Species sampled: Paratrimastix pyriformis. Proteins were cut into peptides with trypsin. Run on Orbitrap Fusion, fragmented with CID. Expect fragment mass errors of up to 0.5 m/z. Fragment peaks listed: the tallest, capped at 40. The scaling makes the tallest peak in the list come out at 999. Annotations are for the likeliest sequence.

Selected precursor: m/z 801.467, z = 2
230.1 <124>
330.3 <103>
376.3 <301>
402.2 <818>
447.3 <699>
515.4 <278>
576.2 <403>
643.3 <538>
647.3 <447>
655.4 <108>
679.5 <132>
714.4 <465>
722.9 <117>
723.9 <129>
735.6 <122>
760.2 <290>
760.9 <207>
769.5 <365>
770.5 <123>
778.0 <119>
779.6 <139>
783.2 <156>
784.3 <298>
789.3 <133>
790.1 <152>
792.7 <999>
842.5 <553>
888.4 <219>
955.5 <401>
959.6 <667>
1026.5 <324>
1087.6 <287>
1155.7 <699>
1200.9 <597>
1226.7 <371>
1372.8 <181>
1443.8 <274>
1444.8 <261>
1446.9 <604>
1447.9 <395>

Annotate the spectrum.
376.3 (y1), 402.2 (b2), 515.4 (b3 or y2-NH3), 647.3 (y3), 792.7 (precursor-H2O^2+), 842.5 (b6), 955.5 (b7), 1087.6 (y7), 1200.9 (y8), 1226.7 (b9)

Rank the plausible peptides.
* (+229.16)-GDLTEPIDRK(+229.16) [good]

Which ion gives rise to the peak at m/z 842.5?
Identity of m/z 842.5: b6 - the first 6 residues (GDLTEP), charge 1+.

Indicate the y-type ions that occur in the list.
y1, y3, y7 and y8.

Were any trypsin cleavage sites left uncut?
The peptide has 1, after R9.

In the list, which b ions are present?
b2, b6, b7 and b9.